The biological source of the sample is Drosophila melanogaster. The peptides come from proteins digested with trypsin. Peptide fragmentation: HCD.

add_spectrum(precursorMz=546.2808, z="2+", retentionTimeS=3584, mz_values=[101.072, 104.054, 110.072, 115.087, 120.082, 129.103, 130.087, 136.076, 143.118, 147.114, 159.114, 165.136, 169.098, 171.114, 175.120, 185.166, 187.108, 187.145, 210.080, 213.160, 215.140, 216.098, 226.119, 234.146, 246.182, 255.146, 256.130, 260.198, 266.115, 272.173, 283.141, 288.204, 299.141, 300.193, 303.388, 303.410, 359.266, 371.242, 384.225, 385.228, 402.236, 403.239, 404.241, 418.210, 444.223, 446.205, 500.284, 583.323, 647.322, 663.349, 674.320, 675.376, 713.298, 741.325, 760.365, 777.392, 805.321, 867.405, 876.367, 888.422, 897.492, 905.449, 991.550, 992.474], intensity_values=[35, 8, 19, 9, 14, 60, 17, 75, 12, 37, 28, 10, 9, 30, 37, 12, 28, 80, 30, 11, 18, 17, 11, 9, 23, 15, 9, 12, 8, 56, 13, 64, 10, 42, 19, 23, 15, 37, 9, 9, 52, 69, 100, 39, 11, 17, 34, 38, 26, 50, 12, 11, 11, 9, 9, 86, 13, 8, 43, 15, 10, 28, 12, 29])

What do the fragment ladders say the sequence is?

The precursor at m/z 546.2808, charge 2+, has a neutral mass of 1090.547 Da.

From the C-terminus, the y series, with water plus one proton (19.018) as its origin:
y1 175.120: +156.102 = R
y2 272.173: +97.053 = P
y3 371.242: +99.069 = V
y4 500.284: +129.042 = E
y5 663.349: +163.065 = Y
y6 777.392: +114.043 = N
y7 905.449: +128.057 = Q
y8 992.474: +87.025 = S
Last y -> MH+ (whole peptide): 99.08 = V

The peptide comes out as VSQNYEVPR, calculated mass 1090.541 Da.

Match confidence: high
Matched peaks: immonium Q = 101.072 | immonium Y = 136.076 | a2 = 159.114 | b2-18 = 169.098 | y1 = 175.120 | b2 = 187.108 | y2-17 = 255.146 | y2 = 272.173 | y3 = 371.242 | y7-18(2+) = 444.223 | y4 = 500.284 | y5 = 663.349 | y6-17 = 760.365 | y6 = 777.392 | y7-17 = 888.422 | y7 = 905.449 | y8 = 992.474